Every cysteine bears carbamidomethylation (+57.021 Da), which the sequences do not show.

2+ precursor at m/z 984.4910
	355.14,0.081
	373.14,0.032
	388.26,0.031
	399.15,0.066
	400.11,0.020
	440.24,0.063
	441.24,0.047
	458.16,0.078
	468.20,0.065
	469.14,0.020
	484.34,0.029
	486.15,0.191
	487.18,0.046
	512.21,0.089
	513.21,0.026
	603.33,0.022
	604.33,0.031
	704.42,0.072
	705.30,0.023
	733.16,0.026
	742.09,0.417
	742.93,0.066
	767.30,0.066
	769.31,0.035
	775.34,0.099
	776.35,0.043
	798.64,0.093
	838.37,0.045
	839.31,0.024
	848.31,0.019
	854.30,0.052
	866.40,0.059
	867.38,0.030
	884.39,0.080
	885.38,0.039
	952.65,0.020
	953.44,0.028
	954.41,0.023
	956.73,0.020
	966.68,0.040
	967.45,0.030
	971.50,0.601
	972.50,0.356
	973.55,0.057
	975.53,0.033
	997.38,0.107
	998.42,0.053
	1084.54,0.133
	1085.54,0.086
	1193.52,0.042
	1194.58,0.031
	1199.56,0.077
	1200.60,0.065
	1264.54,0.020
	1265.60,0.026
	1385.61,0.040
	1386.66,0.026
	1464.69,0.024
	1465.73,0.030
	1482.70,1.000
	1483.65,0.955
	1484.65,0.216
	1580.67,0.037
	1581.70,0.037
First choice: EGADIPWDIPVATNTPSGK - 0.99
Modifications: none; Elemental formula: C87H134N22O30; Monoisotopic mass: 1966.9636 Da; Precursor mass error: +1.9 ppm; Share of listed intensity explained: 83%; Bond coverage: 10 of 18; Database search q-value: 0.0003
Annotation: 355.14 is b4-H2O; 373.14 is b4; 388.26 is y4; 458.16 is a5; 468.20 is b5-H2O; 486.15 is b5; 487.18 is b5 iso1; 603.33 is y6; 704.42 is y7; 705.30 is y7 iso1; 742.09 is y14²⁺; 769.31 is b7; 775.34 is y8; 776.35 is y8 iso1; 798.64 is y15²⁺; 866.40 is b8-H2O; 867.38 is b8-H2O iso1; 884.39 is b8; 885.38 is b8 iso1; 953.44 is y10-H2O; 971.50 is y10; 972.50 is y10 iso1; 975.53 is precursor-H2O²⁺; 997.38 is b9; 998.42 is b9 iso1; 1084.54 is y11; 1085.54 is y11 iso1; 1193.52 is b11; 1194.58 is b11 iso1; 1199.56 is y12; 1200.60 is y12 iso1; 1264.54 is b12; 1385.61 is y13; 1386.66 is y13 iso1; 1464.69 is y14-H2O; 1465.73 is y14-NH3; 1482.70 is y14; 1483.65 is y14 iso1; 1580.67 is b15; 1581.70 is b15 iso1

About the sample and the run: Sample conditions: run type: standard; material: synthetic tryptic peptide pool. Measured on Orbitrap Fusion ETD (CID). The fragment scans are low resolution (about ±0.5 m/z). Sample: chemically synthesised peptides.